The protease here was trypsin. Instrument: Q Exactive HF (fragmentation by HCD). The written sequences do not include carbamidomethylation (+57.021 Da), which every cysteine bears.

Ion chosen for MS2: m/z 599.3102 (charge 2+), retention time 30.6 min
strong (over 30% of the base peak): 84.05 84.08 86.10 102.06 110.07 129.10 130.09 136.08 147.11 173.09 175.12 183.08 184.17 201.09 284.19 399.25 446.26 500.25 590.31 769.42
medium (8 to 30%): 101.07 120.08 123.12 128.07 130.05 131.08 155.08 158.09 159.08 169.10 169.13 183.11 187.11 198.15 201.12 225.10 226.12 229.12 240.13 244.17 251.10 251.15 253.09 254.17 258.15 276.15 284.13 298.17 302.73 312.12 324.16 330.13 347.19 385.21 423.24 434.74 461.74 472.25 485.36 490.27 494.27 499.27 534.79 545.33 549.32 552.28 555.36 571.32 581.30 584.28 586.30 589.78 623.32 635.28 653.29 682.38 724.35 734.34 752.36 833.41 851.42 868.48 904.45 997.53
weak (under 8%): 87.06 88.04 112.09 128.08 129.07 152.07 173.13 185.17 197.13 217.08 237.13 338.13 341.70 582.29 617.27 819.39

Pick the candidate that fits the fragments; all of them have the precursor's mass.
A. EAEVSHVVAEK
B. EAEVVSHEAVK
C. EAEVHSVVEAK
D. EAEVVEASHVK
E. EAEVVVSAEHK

A fits best.

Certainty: 0.99
Marked peaks: 84.05 -> imm. E-H2O | 84.08 -> imm. K-NH3 | 102.06 -> a1 | 110.07 -> imm. H | 129.10 -> y1-H2O | 130.09 -> y1-NH3 | 147.11 -> y1 | 169.10 -> internal VS-H2O | 173.09 -> a2 | 183.08 -> b2-H2O | 187.11 -> internal VS | 201.09 -> b2 | 201.12 -> internal EV-CO | 225.10 -> internal SH | 229.12 -> internal EV | 237.13 -> internal HV | 258.15 -> y2-H2O | 276.15 -> y2 | 312.12 -> b3-H2O | 324.16 -> internal VSH | 330.13 -> b3 | 341.70 -> y6(2+) | 347.19 -> y3 | 385.21 -> y7(2+) | 423.24 -> internal VSHV | 434.74 -> y8(2+) | 446.26 -> y4 | 490.27 -> y9-H2O(2+) | 499.27 -> y9(2+) | 534.79 -> y10(2+) | 545.33 -> y5 | 590.31 -> parent-H2O(2+) | 635.28 -> b6-H2O | 653.29 -> b6 | 682.38 -> y6 | 734.34 -> b7-H2O | 752.36 -> b7 | 769.42 -> y7 | 833.41 -> b8-H2O | 851.42 -> b8 | 868.48 -> y8 | 904.45 -> b9-H2O | 997.53 -> y9